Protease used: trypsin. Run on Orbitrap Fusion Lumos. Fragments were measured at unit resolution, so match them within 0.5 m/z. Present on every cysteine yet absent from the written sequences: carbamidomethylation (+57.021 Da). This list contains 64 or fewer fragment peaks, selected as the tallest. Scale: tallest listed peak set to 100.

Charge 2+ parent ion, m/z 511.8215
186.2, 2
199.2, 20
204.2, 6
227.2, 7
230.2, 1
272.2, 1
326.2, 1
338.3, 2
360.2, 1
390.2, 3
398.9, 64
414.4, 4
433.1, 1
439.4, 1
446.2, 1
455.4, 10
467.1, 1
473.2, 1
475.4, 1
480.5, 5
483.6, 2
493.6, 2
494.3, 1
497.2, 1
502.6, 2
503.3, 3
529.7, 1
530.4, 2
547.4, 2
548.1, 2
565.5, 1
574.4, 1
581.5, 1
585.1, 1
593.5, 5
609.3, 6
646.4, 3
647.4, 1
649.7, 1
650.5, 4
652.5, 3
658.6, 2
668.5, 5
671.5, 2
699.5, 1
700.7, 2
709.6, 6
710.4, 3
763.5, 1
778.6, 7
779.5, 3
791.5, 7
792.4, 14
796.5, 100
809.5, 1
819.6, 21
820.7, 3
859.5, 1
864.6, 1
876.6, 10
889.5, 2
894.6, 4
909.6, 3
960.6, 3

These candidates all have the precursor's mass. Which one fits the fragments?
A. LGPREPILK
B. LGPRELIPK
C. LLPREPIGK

Option C. Matches among the b and y ions: 6 for A, 5 for B and 13 for C.

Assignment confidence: confident
Assignments:
| m/z | ion |
|---|---|
| 199.2 | a2 |
| 204.2 | y2 |
| 227.2 | b2 |
| 398.9 | y7++ |
| 414.4 | y4 |
| 455.4 | y8++ |
| 480.5 | b4 |
| 609.3 | b5 |
| 778.6 | y7-H2O |
| 791.5 | a7 |
| 796.5 | y7 |
| 819.6 | b7 |
| 820.7 | b7 isotope |
| 876.6 | b8 |
| 909.6 | y8 |